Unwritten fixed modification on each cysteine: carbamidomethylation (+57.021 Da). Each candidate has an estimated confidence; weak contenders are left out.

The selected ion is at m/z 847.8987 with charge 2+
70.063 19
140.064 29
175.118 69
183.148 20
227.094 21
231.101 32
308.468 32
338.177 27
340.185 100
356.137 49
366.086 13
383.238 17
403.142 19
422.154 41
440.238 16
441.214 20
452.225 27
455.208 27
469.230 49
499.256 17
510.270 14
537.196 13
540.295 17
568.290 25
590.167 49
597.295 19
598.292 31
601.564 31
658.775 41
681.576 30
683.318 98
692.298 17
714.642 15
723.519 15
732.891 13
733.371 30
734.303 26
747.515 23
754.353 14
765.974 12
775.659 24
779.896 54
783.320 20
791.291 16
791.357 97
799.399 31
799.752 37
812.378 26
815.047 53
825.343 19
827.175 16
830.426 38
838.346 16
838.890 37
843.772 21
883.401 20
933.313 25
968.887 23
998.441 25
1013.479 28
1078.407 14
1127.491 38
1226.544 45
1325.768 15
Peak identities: {"y1": 175.118, "y2": 338.177, "y4": 510.270, "y5": 597.295, "y7": 812.378, "y10": 1127.491, "y11": 1226.544, "y14++": 791.357, "b3": 340.185, "b4": 469.230, "b5": 568.290, "b6": 683.318, "b7": 754.353, "b8": 883.401, "y13-NH3++": 734.303, "a2": 183.148, "prec-H2O++": 838.890, "internal PEEV": 455.208, "P immonium": 70.063}
Candidate sequences:
* LPEEVDAENTSATYR: 0.99
Modifications: none; Calculated monoisotopic mass: 1693.7795 Da; Cleavages seen: 11 of 14; Source protein: Heat-shock protein Hsp20 (hsp20_2, I3R1P2); Location: 110-124; Species: Haloferax mediterranei; Precursor neutral mass: 1693.783 Da; Stretches of unproven order: P2-E3, N9-T10, A12-T13

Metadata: Organism of origin: Haloferax mediterranei ATCC 33500. Recorded for this sample: strain: R-4 (ATCC 33500); material: membrane fraction (detergent micelles); genotype: wild type; treatment: anaerobic with 50 mM nitrate (denitrifying); time: 6 days anaerobic incubation; medium: 20% salt water with 0.5% yeast extract; extract: Triton X-100 solubilised membrane proteins; method: reversed-phase peptide LC, positive ESI QTOF, Auto MS/MS. Enzyme used for proteolysis: trypsin. MS2 fragmentation method: CID.